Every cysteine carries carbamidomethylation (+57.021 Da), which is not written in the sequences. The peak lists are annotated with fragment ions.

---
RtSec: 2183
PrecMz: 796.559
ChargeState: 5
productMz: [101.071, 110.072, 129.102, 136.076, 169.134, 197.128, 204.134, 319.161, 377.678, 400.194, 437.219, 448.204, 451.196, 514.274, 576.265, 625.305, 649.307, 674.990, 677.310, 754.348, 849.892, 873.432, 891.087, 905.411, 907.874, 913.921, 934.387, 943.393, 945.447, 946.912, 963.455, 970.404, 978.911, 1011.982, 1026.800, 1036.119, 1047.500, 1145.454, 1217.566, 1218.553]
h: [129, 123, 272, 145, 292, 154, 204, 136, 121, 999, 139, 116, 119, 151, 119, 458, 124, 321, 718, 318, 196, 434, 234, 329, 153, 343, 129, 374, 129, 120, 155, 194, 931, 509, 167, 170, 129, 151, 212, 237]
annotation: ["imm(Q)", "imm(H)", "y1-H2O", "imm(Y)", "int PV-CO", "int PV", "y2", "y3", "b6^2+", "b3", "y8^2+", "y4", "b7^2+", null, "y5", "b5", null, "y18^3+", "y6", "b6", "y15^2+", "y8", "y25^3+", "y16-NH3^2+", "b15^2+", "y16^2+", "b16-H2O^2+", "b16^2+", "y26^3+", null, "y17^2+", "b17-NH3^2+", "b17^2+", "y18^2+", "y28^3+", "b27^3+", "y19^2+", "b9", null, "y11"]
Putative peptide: RQDPQEM(+15.99)EDYPGHNTAAPVQETLHGCQPVTQEDGK
Assignment confidence: 0.99
Chemical formula: C164H252N50O62S2
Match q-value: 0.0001
Source protein: Tumor necrosis factor receptor superfamily member 5 (Cd40, P27512)
Precursor neutral mass: 3977.759 Da
Stretches of unproven order: R1-D3, P4-Q5, E8-D9, P11-T15, E21-H24, G25-Q27, P28-V29, G34-K35

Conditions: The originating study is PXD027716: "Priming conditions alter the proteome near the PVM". This sample is of Mus musculus origin. Recorded for this sample: strain: T. gondii ME49 expressing GFP and luciferase; material: bone marrow-derived dendritic cells; treatment: Toxoplasma gondii infection; time: 2 h post-infection. The digesting enzyme was trypsin. Tandem mass spectra were obtained on Q Exactive HF by means of HCD fragmentation.